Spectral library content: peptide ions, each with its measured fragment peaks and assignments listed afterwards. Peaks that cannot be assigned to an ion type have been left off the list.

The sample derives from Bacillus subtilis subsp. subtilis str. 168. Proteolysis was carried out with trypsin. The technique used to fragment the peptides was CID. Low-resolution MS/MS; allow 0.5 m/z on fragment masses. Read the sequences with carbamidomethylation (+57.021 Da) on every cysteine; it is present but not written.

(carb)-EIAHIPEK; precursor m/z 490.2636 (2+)
173.06	7	b1+
286.09	9	b2+
312.28	5	y5++
347.83	5	y6++
357.15	3	b3+
373.23	32	y3+
374.21	4	y3+ isotope
404.35	19	y7++
408.43	11	b7-H2O++
469.27	14	y4-NH3+
481.46	100	prec-H2O++
494.25	4	b4+
590.26	2	b5-NH3+
607.31	21	b5+
608.38	4	b5+ isotope
623.39	16	y5+
624.37	3	y5+ isotope
694.44	20	y6+
695.49	5	y6+ isotope
807.51	8	y7+
808.62	2	y7+ isotope
833.43	7	b7+
834.51	2	b7+ isotope
Posterior probability: 0.90

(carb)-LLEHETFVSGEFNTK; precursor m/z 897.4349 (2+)
509.36	25	y4+
519.35	15	b4-NH3+
536.35	12	b4+
638.47	12	y5+
648.39	27	b5-NH3+
665.50	25	b5+
689.40	21	y12-H2O++
695.43	33	y6+
696.52	13	y6+ isotope
698.59	65	y12++
763.05	24	y13++
766.56	26	b6+
782.42	92	y7+
819.56	44	y14++
881.63	42	y8+
882.49	24	y8+ isotope
888.82	25	prec-H2O++
1012.62	32	b8+
1028.64	49	y9+
1129.67	100	y10+
1130.64	38	y10+ isotope
1258.76	55	y11+
1259.83	15	y11+ isotope
1285.83	16	b11+
1395.80	33	y12+
Posterior probability: 0.85